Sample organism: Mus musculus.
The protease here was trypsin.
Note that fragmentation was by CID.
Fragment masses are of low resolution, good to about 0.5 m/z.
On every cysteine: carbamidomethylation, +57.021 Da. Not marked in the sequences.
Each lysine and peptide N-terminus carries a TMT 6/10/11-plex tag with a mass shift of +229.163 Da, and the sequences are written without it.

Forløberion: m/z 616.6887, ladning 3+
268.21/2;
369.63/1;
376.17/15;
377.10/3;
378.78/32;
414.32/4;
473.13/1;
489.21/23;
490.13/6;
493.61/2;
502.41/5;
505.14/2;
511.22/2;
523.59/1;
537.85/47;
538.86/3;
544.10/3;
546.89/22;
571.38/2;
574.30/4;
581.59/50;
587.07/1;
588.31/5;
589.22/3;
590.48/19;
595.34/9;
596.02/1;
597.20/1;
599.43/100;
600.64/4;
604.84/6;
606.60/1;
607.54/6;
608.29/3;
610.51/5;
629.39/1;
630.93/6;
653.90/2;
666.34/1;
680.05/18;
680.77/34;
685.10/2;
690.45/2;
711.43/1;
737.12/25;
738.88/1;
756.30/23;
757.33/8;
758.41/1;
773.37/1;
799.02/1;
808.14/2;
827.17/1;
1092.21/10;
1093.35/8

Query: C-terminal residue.
It is lysine (K).

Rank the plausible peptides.
EEPFSTTAPAVIK
Confidence: 0.99
Close rivals: nothing close

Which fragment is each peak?
- 376.17: y1
- 377.10: y1 isotope
- 378.78: y5^2+
- 414.32: y6^2+
- 489.21: y2
- 490.13: y2 isotope
- 511.22: b7^2+
- 537.85: b8-H2O^2+
- 546.89: b8^2+
- 588.31: y3
- 595.34: b9^2+
- 610.51: precursor-H2O^3+
- 630.93: b10^2+
- 680.77: y11^2+ or b11^2+
- 737.12: b12^2+ or y12-NH3^2+
- 756.30: y5
- 757.33: y5 isotope

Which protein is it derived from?
Protein bassoon (Bsn, O88737), residues 2312 to 2324.

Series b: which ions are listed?
b7, b8, b9 and b10.

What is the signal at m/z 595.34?
Peak m/z 595.34 -> b9^2+: the first 9 residues (EEPFSTTAP), charge 2+.

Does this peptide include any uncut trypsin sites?
It has none.